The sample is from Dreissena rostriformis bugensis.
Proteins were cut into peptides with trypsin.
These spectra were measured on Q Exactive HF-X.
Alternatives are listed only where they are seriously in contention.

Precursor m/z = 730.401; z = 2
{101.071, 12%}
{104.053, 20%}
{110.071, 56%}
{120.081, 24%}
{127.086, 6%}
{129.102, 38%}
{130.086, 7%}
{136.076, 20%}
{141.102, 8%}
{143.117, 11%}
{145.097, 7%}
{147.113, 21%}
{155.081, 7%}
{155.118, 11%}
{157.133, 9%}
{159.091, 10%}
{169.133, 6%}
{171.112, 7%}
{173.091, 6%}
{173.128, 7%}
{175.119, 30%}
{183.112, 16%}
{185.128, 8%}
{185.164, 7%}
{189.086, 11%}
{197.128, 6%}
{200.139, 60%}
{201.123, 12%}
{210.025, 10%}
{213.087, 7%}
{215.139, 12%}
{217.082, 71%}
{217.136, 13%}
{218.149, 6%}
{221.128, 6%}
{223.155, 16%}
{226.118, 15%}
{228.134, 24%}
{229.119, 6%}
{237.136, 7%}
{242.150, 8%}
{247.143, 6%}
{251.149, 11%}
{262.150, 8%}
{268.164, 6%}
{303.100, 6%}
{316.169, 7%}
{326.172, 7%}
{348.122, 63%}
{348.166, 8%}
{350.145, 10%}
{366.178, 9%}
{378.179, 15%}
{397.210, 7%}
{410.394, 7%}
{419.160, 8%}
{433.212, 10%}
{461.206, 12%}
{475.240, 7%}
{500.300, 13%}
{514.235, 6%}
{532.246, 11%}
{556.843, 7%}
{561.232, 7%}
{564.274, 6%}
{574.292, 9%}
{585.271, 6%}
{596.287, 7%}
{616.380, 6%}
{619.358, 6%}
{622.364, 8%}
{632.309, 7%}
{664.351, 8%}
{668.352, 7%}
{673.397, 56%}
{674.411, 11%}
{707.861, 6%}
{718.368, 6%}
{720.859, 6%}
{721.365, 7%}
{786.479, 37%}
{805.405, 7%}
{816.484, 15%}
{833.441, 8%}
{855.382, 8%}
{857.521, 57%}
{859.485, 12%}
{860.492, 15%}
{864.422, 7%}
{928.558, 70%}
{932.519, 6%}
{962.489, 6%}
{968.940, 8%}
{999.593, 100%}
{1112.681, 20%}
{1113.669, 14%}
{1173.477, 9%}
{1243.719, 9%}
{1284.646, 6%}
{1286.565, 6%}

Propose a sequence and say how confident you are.
#1 SEMIAAALGALKER - 99%

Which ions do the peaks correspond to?
y10 = 999.593, b2 = 217.082, y9 = 928.558, b3 = 348.122, y8 = 857.521, y6 = 673.397, y7 = 786.479, y1 = 175.119, M immonium = 104.053, y11 = 1112.681, y10²⁺ = 500.300, b4 = 461.206, a2 = 189.086, b5 = 532.246, int LG-CO = 143.117, a4 = 433.212, int IA-CO = 157.133, y12 = 1243.719, int IA = 185.128, y12²⁺ = 622.364, int ALG = 242.150, int MIA = 316.169, y11²⁺ = 556.843, int LG = 171.112, b6-H2O = 585.271, b5-H2O = 514.235, y5 = 616.380

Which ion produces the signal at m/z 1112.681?
Identity of m/z 1112.681: y11 - the last 11 residues (IAAALGALKER), charge 1+.